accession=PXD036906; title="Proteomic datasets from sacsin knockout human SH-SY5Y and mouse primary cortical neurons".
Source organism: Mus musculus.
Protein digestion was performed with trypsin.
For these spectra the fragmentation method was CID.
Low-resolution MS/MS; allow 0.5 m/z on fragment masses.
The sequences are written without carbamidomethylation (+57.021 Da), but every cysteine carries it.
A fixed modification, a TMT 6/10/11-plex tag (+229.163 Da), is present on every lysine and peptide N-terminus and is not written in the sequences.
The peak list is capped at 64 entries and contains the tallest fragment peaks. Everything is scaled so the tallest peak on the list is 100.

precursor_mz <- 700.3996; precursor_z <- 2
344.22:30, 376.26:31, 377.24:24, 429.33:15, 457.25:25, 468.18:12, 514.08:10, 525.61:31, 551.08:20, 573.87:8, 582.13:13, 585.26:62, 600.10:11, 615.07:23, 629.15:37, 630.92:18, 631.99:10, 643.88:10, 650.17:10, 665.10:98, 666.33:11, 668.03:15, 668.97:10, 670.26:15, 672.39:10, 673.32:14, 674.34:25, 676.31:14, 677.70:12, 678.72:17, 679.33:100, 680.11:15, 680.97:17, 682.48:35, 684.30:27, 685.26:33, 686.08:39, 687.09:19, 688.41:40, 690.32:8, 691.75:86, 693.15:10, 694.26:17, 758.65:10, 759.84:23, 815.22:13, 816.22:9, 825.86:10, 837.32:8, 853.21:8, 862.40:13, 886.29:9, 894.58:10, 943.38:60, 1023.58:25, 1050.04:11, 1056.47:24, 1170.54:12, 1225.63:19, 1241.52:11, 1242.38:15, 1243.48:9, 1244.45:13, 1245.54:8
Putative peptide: NIGALPVEMAR
P(correct): 99%
Modified residues: only the fixed ones
Error: -0.7 ppm
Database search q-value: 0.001
Protein: Microtubule-associated serine/threonine-protein kinase 1 (Mast1, Q9R1L5)
Position in protein: 467-477
Taxon: Mus musculus
Neutral mass: 1398.785 Da
Peak labels: 815.22 y7, 886.29 y8, 943.38 y9, 1056.47 y10, 344.22 b1, 457.25 b2, 514.08 b3, 585.26 b4, 894.58 b7, 1023.58 b8, 1225.63 b10, 684.30 y6-H2O, 429.33 a2, 691.75 precursor-H2O^2